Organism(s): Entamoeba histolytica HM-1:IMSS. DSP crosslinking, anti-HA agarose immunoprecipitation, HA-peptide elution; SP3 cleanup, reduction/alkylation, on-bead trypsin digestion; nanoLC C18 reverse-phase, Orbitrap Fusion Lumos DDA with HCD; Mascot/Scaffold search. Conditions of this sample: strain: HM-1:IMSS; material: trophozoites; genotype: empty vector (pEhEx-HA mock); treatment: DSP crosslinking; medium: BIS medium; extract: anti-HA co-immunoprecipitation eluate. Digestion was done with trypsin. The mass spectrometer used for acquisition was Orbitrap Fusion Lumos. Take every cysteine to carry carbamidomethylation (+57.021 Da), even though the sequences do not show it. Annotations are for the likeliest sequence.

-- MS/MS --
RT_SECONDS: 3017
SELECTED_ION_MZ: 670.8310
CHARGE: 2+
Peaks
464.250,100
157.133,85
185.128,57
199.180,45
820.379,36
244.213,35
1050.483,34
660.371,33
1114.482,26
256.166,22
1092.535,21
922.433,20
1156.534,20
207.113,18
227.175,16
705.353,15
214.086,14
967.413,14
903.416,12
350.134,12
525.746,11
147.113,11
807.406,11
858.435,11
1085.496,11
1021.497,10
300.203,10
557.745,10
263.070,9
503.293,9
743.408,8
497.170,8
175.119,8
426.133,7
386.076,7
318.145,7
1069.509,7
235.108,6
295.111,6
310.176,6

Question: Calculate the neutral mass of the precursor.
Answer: Neutral mass = 2 × (m/z − 1.00728) = 1339.647 Da.

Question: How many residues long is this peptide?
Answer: 12 residues in total.

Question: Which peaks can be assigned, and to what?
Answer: 147.113 y1 +K, 310.176 y2 +Y, 464.250 y4 +PG, 660.371 y6 +PV, 807.406 y7 +M(ox), 922.433 y8 +D, 1085.496 y9 +Y, 1156.534 y10 +A, 185.128 b2 +AI, 256.166 b3 +A, 743.408 y7-CH4SO, 858.435 y8-CH4SO, 1021.497 y9-CH4SO, 1092.535 y10-CH4SO, 157.133 a2, 207.113 internal AY-CO, 235.108 internal AY, 263.070 internal DM(ox), 318.145 internal PGY, 350.134 internal AYD, 426.133 internal YDM(ox), 497.170 internal AYDM(ox)

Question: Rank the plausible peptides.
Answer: AIAYDM(ox)PVPGYK (prob. 0.99)
Likely also present: IIFM(ox)DSDQVTR, charge 2, m/z 670.83; its peaks: 175.119 y1, 227.175 b2, 503.293 y4, 705.353 y6, 820.379 y7, 967.413 y8, 1114.482 y9